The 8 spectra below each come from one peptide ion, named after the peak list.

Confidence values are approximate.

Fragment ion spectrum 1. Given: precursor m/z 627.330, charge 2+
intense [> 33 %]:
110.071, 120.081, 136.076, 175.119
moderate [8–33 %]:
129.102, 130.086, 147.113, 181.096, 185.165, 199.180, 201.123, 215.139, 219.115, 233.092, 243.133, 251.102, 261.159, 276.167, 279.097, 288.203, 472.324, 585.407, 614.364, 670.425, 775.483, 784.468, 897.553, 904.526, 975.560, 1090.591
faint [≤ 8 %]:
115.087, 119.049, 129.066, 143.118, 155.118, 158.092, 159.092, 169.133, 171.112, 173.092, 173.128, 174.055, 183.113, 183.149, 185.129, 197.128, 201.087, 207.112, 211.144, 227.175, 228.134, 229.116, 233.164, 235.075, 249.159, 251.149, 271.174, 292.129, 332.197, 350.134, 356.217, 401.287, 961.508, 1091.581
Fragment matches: 136.076: immonium Y | 158.092: y1-NH3 | 159.092: immonium W | 175.119: y1 | 251.102: a2 | 271.174: y2-NH3 | 279.097: b2 | 288.203: y2 | 350.134: b3 | 401.287: y3 | 472.324: y4 | 585.407: y5 | 775.483: y6 | 904.526: y7 | 975.560: y8 | 1090.591: y9
Likeliest peptide: YDAEW(kyn)LAILR (prob. 90%)
Backbone bonds with an ion: 9 of 9 | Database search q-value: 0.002

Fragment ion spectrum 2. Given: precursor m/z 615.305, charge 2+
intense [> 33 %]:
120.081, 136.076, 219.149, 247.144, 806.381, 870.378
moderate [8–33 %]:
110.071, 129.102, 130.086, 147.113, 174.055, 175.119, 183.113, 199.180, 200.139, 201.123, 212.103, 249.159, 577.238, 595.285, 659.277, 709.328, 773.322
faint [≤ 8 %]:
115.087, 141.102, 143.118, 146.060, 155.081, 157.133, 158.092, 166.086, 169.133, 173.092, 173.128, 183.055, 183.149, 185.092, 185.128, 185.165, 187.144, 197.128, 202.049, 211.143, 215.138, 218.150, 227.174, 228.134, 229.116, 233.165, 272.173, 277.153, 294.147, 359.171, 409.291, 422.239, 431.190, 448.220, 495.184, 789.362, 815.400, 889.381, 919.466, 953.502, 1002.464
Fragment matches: 120.081: immonium F | 129.102: y1-H2O | 130.086: y1-NH3 | 147.113: y1 | 183.149: internal LP-CO | 211.143: internal LP | 212.103: internal PN | 219.149: a2 | 247.144: b2 | 294.147: y2 | 359.171: internal PNF | 448.220: y3-CH4SO | 495.184: y3-NH3 | 577.238: internal PNFW(diox) | 595.285: y4-CH4SO | 659.277: y4 | 709.328: y5-CH4SO | 773.322: y5 | 806.381: y6-CH4SO | 870.378: y6 | 919.466: y7-CH4SO
Likeliest peptide: VFLPNFW(diox)M(ox)K (prob. 90%)
Backbone bonds with an ion: 6 of 8 | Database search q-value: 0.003

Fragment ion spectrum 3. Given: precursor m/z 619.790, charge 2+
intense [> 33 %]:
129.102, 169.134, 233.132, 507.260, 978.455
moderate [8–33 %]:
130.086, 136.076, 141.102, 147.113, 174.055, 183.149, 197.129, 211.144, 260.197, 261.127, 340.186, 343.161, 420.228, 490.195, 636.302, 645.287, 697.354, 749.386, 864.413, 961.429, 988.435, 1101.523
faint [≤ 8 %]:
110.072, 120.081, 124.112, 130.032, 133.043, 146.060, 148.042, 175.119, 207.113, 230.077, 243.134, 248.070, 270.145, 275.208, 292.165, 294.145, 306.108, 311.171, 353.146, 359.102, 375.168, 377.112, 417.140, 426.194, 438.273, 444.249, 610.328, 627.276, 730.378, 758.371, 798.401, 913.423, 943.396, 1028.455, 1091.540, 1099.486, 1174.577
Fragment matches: 129.102: y1-H2O | 130.086: y1-NH3 | 133.043: immonium C(cam) | 147.113: y1 | 197.129: b2-CH4SO | 230.077: internal ND | 233.132: a2 | 243.134: internal LE | 248.070: internal SC(cam) | 260.197: y2 | 261.127: b2 | 311.171: b3-CH4SO | 343.161: internal LND | 359.102: internal ESC(cam)-H2O | 375.168: b3 | 377.112: internal ESC(cam) | 420.228: y3 | 490.195: b4 | 507.260: y4 | 636.302: y5 | 749.386: y6 | 864.413: y7 | 961.429: y8-NH3 | 978.455: y8 | 1091.540: y9
Likeliest peptide: M(ox)LNDLESC(cam)LK (prob. 99%)
Backbone bonds with an ion: 9 of 9 | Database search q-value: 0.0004 | Specificity: one end was not made by the enzyme

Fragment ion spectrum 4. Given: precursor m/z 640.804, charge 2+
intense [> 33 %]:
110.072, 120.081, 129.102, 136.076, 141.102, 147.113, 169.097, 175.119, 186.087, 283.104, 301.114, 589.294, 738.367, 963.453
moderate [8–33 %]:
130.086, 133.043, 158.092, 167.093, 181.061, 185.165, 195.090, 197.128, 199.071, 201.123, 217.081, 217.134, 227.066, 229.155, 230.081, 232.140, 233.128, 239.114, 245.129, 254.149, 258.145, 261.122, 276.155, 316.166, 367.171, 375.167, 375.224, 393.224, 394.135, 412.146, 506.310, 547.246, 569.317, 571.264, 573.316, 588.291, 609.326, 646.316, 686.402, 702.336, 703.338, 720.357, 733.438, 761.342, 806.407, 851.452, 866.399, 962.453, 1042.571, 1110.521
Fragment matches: 120.081: immonium F | 129.102: y1-H2O | 130.086: y1-NH3 | 147.113: y1 | 217.081: a2 | 227.066: b2-H2O | 258.145: y2-H2O | 276.155: y2 | 301.114: internal DGQ | 375.224: y3 | 412.146: b4-H2O | 609.326: y5 | 720.357: y6-H2O | 738.367: y6 | 851.452: y7
Likeliest peptide: EDGQIESFVEK (prob. 99%)
Backbone bonds with an ion: 6 of 10 | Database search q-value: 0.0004

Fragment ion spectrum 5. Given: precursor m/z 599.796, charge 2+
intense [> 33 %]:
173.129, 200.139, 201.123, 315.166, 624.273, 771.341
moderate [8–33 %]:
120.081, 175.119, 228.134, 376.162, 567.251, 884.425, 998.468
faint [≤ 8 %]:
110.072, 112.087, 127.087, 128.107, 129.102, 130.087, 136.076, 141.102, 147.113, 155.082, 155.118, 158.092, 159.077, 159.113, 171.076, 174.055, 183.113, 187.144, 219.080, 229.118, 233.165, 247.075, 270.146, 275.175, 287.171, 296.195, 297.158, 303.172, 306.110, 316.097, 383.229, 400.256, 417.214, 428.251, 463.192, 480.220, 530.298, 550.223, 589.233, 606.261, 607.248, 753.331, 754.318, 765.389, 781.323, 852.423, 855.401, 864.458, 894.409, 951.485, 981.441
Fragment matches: 112.087: immonium R-NH3 | 120.081: immonium F | 158.092: y1-NH3 | 173.129: a2 | 175.119: y1 | 183.113: b2-H2O | 200.139: internal LN-CO | 201.123: b2 | 228.134: internal LN | 287.171: a3 | 297.158: b3-H2O | 306.110: internal SW(diox) | 315.166: b3 | 376.162: y2-NH3 | 400.256: a4 | 428.251: b4 | 463.192: y3-NH3 | 480.220: y3 | 550.223: y4-NH3 | 567.251: y4 | 606.261: y5-H2O | 607.248: y5-NH3 | 624.273: y5 | 753.331: y6-H2O | 754.318: y6-NH3 | 771.341: y6 | 884.425: y7 | 981.441: y8-NH3 | 998.468: y8
Likeliest peptide: SLNIFGSSW(diox)R (prob. 90%)
Backbone bonds with an ion: 7 of 9 | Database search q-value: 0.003

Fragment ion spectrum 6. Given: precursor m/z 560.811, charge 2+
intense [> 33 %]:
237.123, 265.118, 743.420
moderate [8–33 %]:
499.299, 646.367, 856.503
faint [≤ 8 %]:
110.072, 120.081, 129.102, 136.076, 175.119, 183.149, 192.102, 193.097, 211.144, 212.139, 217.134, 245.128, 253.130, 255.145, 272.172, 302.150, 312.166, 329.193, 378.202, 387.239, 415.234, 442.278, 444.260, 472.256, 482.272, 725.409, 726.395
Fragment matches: 120.081: immonium F | 136.076: immonium Y | 175.119: y1 | 183.149: internal LP-CO | 211.144: internal LP | 217.134: internal PF-CO | 237.123: a2 | 245.128: internal PF | 255.145: y2-NH3 | 265.118: b2 | 272.172: y2 | 302.150: internal PFG | 312.166: y3-NH3 | 329.193: y3 | 378.202: b3 | 415.234: internal LPFG | 442.278: y4 | 472.256: internal PFGLG | 482.272: y5-NH3 | 499.299: y5 | 646.367: y6 | 726.395: y7-NH3 | 743.420: y7 | 856.503: y8
Likeliest peptide: TYLPFGLGPR (prob. 99%)
Backbone bonds with an ion: 8 of 9 | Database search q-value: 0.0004 | Specificity: one end was not made by the enzyme

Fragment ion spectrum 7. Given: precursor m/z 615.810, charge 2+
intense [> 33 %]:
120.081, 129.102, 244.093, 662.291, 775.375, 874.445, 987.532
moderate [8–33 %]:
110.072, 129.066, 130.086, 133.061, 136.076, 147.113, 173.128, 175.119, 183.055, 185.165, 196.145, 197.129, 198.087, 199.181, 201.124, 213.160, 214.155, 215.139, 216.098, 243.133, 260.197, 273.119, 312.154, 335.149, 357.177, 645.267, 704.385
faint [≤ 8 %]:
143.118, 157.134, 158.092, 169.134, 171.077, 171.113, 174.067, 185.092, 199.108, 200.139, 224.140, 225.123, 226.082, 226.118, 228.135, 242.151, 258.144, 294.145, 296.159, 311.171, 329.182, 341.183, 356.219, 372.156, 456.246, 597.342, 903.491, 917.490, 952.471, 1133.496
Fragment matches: 158.092: y1-NH3 | 171.113: internal PT-CO | 175.119: y1 | 185.165: internal IV-CO | 199.108: internal PT | 213.160: internal IV | 214.155: internal QI-CO | 216.098: a2 | 226.082: b2-H2O | 242.151: internal QI | 244.093: b2 | 329.182: a3 | 335.149: y2 | 357.177: b3 | 456.246: b4 | 645.267: y5-NH3 | 662.291: y5 | 775.375: y6 | 874.445: y7 | 987.532: y8
Likeliest peptide: N(deam)QIVLPTEC(cam)R (prob. 85%); NQ(deam)IVLPTEC(cam)R (prob. 15%)
Localization is not certain.
Backbone bonds with an ion: 6 of 9 | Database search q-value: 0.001

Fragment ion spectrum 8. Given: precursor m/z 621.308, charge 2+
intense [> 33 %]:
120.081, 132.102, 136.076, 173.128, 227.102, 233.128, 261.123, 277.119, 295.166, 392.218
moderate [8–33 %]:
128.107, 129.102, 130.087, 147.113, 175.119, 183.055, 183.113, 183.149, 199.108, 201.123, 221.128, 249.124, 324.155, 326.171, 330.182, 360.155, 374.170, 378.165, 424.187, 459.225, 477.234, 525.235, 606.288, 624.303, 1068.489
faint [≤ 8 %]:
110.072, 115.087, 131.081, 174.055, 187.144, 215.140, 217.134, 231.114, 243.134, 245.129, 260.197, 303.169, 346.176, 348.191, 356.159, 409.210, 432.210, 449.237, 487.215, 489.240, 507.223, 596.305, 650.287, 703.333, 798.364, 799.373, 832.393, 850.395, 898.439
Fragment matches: 120.081: immonium F | 132.102: y1 | 136.076: immonium Y | 173.128: a2 | 183.113: b2-H2O | 199.108: internal PE-CO | 201.123: b2 | 217.134: internal FP-CO | 221.128: internal TF-CO | 227.102: internal PE | 231.114: internal TF-H2O | 233.128: internal PY-CO | 245.129: internal FP | 249.124: internal TF | 261.123: internal PY | 277.119: internal FE | 295.166: y2 | 324.155: internal PEP | 330.182: b3-H2O | 348.191: b3 | 356.159: internal EFP-H2O | 360.155: internal TFE-H2O | 374.170: internal EFP | 378.165: internal TFE | 392.218: y3 | 424.187: internal FEF | 449.237: a4 | 459.225: b4-H2O | 477.234: b4 | 525.235: internal TFEF | 596.305: a5 | 606.288: b5-H2O | 624.303: b5 | 832.393: b7-H2O | 850.395: b7
Likeliest peptide: VTFEFPEPYL (prob. 99%)
Backbone bonds with an ion: 7 of 9 | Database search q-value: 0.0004 | Specificity: one end was not made by the enzyme

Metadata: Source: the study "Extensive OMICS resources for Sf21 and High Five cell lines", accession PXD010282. The study covers Spodoptera frugiperda and Trichoplusia ni. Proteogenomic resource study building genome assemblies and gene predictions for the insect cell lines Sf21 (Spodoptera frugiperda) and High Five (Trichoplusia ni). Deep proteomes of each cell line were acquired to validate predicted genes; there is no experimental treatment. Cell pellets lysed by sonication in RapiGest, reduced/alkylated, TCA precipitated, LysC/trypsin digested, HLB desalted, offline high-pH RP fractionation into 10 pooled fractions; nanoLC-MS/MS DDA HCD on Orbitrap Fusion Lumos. Protease: trypsin. Processing: isotope clusters collapsed and converted to charge 1; other peaks left as measured.